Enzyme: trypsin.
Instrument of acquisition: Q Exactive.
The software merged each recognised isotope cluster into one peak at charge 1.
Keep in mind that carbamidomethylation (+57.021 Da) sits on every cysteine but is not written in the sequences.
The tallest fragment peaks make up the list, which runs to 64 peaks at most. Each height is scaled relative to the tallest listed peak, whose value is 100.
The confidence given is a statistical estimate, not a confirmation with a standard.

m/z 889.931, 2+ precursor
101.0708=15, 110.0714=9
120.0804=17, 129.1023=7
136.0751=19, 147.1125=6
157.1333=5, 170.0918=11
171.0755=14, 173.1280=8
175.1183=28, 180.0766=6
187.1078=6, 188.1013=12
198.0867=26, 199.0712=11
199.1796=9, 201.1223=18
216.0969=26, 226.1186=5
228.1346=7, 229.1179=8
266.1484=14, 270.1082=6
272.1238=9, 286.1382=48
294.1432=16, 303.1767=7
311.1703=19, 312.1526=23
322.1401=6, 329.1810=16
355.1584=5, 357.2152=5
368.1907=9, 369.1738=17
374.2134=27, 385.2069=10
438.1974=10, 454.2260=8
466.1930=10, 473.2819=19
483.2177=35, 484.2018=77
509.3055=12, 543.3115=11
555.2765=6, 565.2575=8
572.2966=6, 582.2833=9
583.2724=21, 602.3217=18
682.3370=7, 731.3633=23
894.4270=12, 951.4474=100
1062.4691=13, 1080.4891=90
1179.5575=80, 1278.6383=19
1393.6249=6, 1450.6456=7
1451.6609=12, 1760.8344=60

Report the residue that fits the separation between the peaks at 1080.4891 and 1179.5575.
The distance between the peaks is 99.0684, which fits the residue mass of valine (V), 99.0684.

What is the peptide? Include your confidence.
QSLGDVVEGYEEVAQR (very high, 99%)

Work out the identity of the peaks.
101.0708: a1 | 136.0751: Imm-Y | 173.1280: internal-SL-CO | 175.1183: y1 | 188.1013: a2 | 198.0867: b2-H2O | 199.0712: b2-NH3 | 201.1223: internal-SL | 216.0969: b2 | 229.1179: internal-VE | 272.1238: internal-GDV | 286.1382: internal-LGD | 303.1767: y2 | 311.1703: b3-H2O | 312.1526: b3-NH3 | 329.1810: b3 | 368.1907: b4-H2O | 369.1738: b4-NH3 | 374.2134: y3 | 385.2069: internal-LGDV | 473.2819: y4 | 483.2177: b5-H2O | 484.2018: b5-NH3 | 582.2833: b6-H2O | 583.2724: b6-NH3 | 602.3217: y5 | 682.3370: b7-NH3 | 731.3633: y6 | 894.4270: y7 | 951.4474: y8 | 1080.4891: y9 | 1179.5575: y10 | 1278.6383: y11